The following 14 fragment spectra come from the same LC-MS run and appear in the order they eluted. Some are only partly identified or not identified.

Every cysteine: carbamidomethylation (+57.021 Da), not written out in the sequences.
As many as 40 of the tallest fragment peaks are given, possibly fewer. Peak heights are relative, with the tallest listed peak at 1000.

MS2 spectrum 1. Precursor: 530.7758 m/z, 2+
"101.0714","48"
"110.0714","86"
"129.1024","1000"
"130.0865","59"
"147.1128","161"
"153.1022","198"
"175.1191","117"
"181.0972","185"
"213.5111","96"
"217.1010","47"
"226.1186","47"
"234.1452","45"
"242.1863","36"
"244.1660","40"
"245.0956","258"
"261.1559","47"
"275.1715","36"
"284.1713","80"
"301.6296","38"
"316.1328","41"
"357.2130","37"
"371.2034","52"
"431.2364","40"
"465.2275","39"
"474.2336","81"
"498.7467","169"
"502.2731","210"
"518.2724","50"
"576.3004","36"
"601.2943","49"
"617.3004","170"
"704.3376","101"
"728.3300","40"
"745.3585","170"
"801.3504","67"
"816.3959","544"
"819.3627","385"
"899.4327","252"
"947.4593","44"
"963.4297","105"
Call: LKDGEFSHK (prob. 0.98)
Monoisotopic mass: 1059.5349 Da
Explained intensity: 43%
Annotated peaks:
  110.07 imm(H)
  129.10 y1-H2O+
  130.09 y1-NH3+
  147.11 y1+
  242.19 b2+
  284.17 y2+
  357.21 b3+
  371.20 y3+
  465.23 y8-H2O++
  474.23 y8++
  518.27 y4+
  704.34 y6+
  801.35 y7-H2O+
  819.36 y7+
  947.46 y8+

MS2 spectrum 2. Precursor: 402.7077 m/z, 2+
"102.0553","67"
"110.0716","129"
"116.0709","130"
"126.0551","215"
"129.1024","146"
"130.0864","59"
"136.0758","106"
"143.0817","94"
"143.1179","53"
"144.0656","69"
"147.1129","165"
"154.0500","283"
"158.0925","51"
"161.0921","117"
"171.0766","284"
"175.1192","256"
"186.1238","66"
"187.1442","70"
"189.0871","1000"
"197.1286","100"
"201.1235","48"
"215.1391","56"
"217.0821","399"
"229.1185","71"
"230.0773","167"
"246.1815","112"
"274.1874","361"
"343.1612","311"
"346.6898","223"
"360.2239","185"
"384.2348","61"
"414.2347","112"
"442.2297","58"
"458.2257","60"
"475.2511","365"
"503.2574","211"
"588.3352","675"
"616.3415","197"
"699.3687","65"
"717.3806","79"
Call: SEIDNVK (prob. 0.98)
Monoisotopic mass: 803.4025 Da
Explained intensity: 55%
Annotated peaks:
  102.06 imm(E)
  129.10 y1-H2O+
  130.09 y1-NH3+
  147.11 y1+
  189.09 a2+
  201.12 int. ID-CO
  217.08 b2+
  229.12 int. ID
  230.08 int. DN
  246.18 y2+
  343.16 int. IDN
  360.22 y3+
  442.23 int. IDNV
  458.23 y4-NH3+
  475.25 y4+
  588.34 y5+
  699.37 y6-H2O+
  717.38 y6+

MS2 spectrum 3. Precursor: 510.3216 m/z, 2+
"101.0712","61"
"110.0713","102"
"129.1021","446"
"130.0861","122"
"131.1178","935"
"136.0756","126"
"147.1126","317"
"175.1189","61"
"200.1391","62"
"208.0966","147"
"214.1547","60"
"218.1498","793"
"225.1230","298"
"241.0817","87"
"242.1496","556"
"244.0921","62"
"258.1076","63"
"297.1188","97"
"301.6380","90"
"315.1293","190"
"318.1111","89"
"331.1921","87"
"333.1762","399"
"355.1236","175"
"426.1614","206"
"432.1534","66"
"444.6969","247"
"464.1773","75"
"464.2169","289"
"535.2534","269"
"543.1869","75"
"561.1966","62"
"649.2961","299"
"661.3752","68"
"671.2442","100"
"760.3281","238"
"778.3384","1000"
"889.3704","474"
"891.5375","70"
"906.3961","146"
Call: KPQGLHLVK (prob. 0.50); alternatively none of these (prob. 0.50)
Annotated peaks:
  101.07 imm(Q)
  110.07 imm(H)
  129.10 y1-H2O+
  130.09 y1-NH3+
  147.11 y1+
  331.19 b6++
  661.38 b6+
  891.54 y8+
Probable second peptide in the scan: LQENAMDAK (2+, m/z 510.25): y2+ 218.15, b2+ 242.15, y3+ 333.18, y4+ 464.22, y5+ 535.25, y6+ 649.30, y7+ 778.34, y8+ 906.40

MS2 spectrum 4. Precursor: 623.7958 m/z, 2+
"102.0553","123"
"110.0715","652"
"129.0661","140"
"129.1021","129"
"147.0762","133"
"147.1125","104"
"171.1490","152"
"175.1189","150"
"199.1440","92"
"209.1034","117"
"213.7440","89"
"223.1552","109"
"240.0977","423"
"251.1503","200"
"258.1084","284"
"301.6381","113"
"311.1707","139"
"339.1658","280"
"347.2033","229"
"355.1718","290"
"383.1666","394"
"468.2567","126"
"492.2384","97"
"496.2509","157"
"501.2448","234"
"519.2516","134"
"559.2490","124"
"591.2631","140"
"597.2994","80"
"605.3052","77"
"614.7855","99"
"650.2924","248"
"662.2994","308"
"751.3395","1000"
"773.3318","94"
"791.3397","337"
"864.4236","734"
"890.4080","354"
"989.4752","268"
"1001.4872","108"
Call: EQVVEAGEEEK (prob. 0.95)
Monoisotopic mass: 1245.5725 Da
Explained intensity: 32%
Annotated peaks:
  102.06 a1+
  129.10 y1-H2O+
  147.11 y1+
  240.10 b2-H2O+
  258.11 b2+
  339.17 b3-H2O+
  591.26 y5+
  614.79 parent-H2O++
  662.30 y6+
  773.33 y7-H2O+
  791.34 y7+
  890.41 y8+
  989.48 y9+

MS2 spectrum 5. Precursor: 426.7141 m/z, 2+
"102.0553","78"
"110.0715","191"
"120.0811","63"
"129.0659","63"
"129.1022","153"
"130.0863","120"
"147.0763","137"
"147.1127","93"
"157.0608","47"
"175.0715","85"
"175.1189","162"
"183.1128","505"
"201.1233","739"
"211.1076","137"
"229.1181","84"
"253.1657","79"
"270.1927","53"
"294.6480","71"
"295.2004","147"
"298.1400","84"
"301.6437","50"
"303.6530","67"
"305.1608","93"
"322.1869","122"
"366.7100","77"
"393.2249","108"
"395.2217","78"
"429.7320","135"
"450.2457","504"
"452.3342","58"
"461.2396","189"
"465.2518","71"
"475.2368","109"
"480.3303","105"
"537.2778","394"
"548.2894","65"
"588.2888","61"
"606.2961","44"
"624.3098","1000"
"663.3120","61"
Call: EVSSGAFR (prob. 0.98)
Monoisotopic mass: 851.4137 Da
Explained intensity: 62%
Annotated peaks:
  102.06 a1+
  120.08 imm(F)
  129.07 int. GA
  147.08 int. SS-CO
  157.06 int. SS-H2O
  175.07 int. SS
  175.12 y1+
  201.12 a2+
  211.11 b2-H2O+
  229.12 b2+
  298.14 b3-H2O+
  303.65 y6-H2O++
  305.16 y2-NH3+
  322.19 y2+
  393.22 y3+
  450.25 y4+
  537.28 y5+
  606.30 y6-H2O+
  624.31 y6+

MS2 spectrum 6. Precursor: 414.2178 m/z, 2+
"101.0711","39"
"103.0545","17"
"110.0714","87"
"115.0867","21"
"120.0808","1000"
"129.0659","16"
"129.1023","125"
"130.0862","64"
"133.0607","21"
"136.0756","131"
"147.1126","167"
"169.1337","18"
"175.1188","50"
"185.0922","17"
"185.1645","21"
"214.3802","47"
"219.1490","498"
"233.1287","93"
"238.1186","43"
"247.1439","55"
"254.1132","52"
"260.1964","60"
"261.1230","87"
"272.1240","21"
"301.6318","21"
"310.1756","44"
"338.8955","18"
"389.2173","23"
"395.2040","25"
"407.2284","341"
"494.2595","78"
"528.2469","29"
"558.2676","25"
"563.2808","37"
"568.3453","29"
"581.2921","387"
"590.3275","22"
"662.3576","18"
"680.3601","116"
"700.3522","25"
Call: FVSSPYK (prob. 0.99)
Monoisotopic mass: 826.4225 Da
Explained intensity: 84%
Annotated peaks:
  120.08 imm(F)
  129.10 y1-H2O+
  130.09 y1-NH3+
  136.08 imm(Y)
  147.11 y1+
  185.09 int. SP
  219.15 a2+
  233.13 int. PY-CO
  247.14 b2+
  254.11 int. SSP-H2O
  261.12 int. PY
  272.12 int. SSP
  310.18 y2+
  389.22 y3-H2O+
  407.23 y3+
  494.26 y4+
  563.28 y5-H2O+
  581.29 y5+
  680.36 y6+

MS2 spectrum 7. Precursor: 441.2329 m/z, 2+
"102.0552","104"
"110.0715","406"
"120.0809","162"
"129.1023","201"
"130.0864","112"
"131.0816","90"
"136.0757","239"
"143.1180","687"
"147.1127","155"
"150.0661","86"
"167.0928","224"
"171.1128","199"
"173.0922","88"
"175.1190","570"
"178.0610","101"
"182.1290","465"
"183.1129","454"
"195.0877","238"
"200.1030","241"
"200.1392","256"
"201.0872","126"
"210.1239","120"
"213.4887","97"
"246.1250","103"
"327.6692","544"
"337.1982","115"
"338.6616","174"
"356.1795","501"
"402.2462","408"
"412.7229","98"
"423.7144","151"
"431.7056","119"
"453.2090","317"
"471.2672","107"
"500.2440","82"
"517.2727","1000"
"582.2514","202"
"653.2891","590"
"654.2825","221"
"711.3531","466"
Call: QVHDVQR (prob. 0.75); alternatively none of these (prob. 0.25)
Annotated peaks:
  110.07 imm(H)
  175.12 y1+
  200.14 a2+
  210.12 b2-H2O+
  327.67 y5++
  337.20 a3+
  402.25 y3+
  500.24 y4-NH3+
  517.27 y4+

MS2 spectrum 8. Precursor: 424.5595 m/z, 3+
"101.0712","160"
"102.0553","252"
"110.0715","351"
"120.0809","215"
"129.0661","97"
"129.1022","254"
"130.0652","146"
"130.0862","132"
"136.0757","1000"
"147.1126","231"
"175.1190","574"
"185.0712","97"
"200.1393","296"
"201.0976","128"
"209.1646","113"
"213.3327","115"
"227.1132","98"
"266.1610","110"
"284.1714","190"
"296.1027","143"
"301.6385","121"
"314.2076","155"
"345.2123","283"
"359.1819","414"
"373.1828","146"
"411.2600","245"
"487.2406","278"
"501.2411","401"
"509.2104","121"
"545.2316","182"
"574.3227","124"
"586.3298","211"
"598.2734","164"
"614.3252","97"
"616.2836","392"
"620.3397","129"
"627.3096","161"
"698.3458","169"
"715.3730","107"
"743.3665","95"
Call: unassigned

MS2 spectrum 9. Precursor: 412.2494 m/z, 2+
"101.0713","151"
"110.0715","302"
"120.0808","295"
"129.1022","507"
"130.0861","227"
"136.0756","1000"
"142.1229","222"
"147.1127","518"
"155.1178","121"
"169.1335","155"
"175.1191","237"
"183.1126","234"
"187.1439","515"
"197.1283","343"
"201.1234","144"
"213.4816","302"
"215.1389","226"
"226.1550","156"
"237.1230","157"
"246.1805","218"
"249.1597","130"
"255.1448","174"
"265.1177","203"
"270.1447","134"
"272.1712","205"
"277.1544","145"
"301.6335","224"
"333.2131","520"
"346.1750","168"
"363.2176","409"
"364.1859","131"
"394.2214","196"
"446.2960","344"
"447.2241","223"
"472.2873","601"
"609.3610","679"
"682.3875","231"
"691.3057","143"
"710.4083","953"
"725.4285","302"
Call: ITYLSVK (prob. 0.70); alternatively LTYLSVK (prob. 0.30)
Leucine and isoleucine cannot be told apart here.
Annotated peaks under the best match:
  129.10 y1-H2O+
  130.09 y1-NH3+
  136.08 imm(Y)
  147.11 y1+
  183.11 int. LS-H2O
  187.14 a2+
  197.13 b2-H2O+
  201.12 int. LS
  215.14 b2+
  237.12 int. TY-CO
  246.18 y2+
  249.16 int. YL-CO
  265.12 int. TY
  277.15 int. YL
  333.21 y3+
  346.18 int. YLS-H2O
  364.19 int. YLS
  446.30 y4+
  609.36 y5+
  710.41 y6+

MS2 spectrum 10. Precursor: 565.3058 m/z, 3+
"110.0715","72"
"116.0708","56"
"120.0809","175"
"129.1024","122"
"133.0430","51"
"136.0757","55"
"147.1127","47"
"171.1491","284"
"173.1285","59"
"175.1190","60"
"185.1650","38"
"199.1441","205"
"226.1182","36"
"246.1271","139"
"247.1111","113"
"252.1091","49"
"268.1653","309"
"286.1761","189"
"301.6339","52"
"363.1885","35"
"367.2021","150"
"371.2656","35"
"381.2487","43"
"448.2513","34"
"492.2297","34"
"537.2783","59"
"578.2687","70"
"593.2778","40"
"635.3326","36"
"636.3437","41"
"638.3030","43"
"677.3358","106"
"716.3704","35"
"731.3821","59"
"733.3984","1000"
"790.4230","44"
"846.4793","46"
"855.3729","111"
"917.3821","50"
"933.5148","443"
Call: HNPTGAVLFTGQINKP (prob. 0.70); alternatively none of these (prob. 0.30)
Annotated peaks:
  110.07 imm(H)
  116.07 y1+
  120.08 imm(F)
  252.11 b2+
  578.27 b6+
  677.34 b7+
  790.42 b8+
Probable second peptide in the scan: CLDFTETDK (2+, m/z 564.75): y1+ 147.11, y3+ 363.19, y4+ 492.23, y5+ 593.28, y7+ 855.37

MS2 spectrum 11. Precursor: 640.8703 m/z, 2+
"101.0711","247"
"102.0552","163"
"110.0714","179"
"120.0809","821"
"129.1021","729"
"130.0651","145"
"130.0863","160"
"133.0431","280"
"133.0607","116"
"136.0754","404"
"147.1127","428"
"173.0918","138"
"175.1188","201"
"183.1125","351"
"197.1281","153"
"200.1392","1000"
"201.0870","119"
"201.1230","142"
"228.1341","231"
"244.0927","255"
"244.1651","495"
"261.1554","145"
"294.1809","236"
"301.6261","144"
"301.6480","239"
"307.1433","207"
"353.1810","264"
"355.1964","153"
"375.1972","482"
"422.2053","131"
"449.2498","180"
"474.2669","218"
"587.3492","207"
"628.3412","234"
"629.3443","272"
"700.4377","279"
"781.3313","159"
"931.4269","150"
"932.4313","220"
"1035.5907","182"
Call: unassigned

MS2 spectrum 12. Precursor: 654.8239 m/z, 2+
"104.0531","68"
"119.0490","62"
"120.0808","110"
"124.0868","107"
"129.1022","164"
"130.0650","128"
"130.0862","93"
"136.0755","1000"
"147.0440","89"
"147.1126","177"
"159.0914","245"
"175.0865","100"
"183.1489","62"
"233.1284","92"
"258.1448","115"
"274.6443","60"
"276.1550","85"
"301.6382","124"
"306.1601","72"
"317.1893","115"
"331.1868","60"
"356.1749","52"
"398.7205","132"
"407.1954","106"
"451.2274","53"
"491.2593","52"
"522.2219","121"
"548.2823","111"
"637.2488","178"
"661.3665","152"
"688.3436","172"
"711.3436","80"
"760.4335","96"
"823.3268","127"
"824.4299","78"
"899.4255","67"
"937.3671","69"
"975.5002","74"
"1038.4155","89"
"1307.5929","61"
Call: FWSSLPGNICK (prob. 0.75); alternatively none of these (prob. 0.25)
Annotated peaks:
  120.08 imm(F)
  129.10 y1-H2O+
  130.09 y1-NH3+
  147.11 y1+
  159.09 imm(W)
  306.16 a2+
  688.34 y6+
  975.50 y9+

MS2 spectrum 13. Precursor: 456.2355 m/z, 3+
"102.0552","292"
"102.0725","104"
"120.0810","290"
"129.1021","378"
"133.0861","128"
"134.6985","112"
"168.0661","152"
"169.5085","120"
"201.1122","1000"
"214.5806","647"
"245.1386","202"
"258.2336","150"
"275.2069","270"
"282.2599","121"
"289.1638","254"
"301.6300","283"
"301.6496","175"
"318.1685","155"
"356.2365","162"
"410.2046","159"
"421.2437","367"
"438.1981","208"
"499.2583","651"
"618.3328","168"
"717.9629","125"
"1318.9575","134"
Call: unknown

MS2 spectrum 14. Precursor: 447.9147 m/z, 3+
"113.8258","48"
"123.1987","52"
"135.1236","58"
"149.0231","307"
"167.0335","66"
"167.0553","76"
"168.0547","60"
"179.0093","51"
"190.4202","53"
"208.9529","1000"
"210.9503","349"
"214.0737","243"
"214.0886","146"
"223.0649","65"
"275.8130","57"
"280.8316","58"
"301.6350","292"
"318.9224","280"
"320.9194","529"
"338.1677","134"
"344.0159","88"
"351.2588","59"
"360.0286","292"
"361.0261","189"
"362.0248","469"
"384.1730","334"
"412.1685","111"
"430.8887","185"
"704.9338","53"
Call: no confident match

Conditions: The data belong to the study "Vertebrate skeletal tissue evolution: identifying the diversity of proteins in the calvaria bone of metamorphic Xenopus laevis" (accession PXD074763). Organism: Xenopus laevis. The peptides result from digestion with trypsin. Peptides were fragmented with HCD and the spectra were recorded on Q Exactive HF-X.